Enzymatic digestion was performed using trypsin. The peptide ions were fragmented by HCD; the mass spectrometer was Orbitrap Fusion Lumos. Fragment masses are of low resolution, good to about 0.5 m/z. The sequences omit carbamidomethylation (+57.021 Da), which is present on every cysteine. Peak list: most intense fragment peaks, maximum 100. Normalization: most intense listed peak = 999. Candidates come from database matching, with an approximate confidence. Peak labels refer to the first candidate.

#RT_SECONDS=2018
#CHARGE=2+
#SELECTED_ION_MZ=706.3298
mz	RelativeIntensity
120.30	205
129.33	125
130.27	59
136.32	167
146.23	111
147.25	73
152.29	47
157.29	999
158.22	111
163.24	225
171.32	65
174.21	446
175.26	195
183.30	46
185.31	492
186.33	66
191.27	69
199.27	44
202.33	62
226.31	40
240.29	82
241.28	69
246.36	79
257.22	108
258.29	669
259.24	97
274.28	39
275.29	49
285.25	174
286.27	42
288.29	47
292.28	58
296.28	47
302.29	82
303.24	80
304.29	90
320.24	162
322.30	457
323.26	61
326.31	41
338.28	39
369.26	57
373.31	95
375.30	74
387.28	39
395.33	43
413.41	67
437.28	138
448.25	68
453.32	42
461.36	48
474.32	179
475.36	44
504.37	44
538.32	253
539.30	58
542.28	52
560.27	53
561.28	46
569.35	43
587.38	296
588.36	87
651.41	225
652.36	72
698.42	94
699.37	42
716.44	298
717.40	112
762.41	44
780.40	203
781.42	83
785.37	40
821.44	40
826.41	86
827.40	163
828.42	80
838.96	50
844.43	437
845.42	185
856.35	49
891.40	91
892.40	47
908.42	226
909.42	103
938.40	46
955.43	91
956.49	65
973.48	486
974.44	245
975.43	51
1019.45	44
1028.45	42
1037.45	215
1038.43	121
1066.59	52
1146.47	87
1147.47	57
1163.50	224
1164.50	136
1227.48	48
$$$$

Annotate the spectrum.
157.29 [a2]; 185.31 [b2]; 304.29 [y2-H2O]; 322.30 [y2]; 326.31 [y5++]; 375.30 [b3]; 437.28 [y3]; 504.37 [b4]; 538.32 [y4]; 539.30 [y4 isotope]; 651.41 [y5]; 652.36 [y5 isotope]; 762.41 [y6-H2O]; 780.40 [y6]; 781.42 [y6 isotope]; 891.40 [y7-NH3]; 892.40 [y7-NH3 isotope]; 908.42 [y7]; 909.42 [y7 isotope]; 1019.45 [y8-H2O]; 1037.45 [y8]; 1038.43 [y8 isotope]; 1227.48 [y9]

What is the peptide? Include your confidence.
AIW(+3.99)EQELTDM(+15.99)R
Probability correct: 90%

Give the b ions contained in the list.
b2, b3 and b4.

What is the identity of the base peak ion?
The peak at m/z 157.29 is a2: the first 2 residues (AI), charge 1+, minus CO.

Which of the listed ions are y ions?
y2, y3, y4, y5, y6, y7, y8 and y9.